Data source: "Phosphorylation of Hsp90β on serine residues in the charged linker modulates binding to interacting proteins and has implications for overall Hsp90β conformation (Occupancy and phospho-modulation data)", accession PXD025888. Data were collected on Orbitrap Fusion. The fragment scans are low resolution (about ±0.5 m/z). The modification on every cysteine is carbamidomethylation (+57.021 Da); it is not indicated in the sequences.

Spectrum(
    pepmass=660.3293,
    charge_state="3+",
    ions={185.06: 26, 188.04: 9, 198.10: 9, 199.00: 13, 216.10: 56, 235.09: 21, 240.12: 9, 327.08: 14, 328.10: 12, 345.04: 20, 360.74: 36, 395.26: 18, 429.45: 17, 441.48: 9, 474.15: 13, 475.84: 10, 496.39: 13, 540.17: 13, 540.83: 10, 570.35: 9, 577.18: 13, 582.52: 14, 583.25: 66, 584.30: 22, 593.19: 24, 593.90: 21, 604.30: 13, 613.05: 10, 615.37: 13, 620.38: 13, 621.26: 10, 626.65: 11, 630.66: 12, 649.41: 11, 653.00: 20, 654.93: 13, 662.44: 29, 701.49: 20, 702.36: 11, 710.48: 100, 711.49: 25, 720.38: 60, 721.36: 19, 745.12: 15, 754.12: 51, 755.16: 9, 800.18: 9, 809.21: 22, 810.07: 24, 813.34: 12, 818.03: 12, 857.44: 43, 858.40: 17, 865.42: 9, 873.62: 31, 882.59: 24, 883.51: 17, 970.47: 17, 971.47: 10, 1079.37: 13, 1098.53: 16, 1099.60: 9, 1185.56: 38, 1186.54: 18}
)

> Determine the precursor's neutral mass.
The neutral mass is 1977.966 Da, from (m/z − 1.00728) × 3.

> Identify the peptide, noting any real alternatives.
TNEQSPHSQIHHSTPIR(+10.01)
Match confidence: confident
Lower-ranked matches: none close

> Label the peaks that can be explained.
y1: 185.06
a2: 188.04
y3²⁺ or b2-H2O: 198.10
b2-NH3: 199.00
b2: 216.10
b3-H2O: 327.08
b3: 345.04
y6²⁺: 360.74
y3: 395.26
b8²⁺ or y11³⁺: 441.48
y4 or b9-H2O²⁺: 496.39
y5: 583.25
y5 iso1: 584.30
y12²⁺: 710.48
y6: 720.38
y6 iso1: 721.36
y13²⁺: 754.12
y14²⁺: 818.03
y7: 857.44
y7 iso1: 858.40
y15-H2O²⁺: 873.62
y15²⁺: 882.59
y8: 970.47
y8 iso1: 971.47
y9: 1098.53
y9 iso1: 1099.60
y10: 1185.56
y10 iso1: 1186.54

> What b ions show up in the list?
b2 and b3.

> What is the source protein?
DNA-binding protein SATB2 (SATB2, Q9UPW6), residues 267 to 283.

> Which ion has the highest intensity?
m/z 710.48: y12²⁺, the last 12 residues (PHSQIHHSTPIR), charge 2+.

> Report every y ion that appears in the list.
y1, y3, y5, y6, y7, y8, y9, y10, y12, y13, y14 and y15.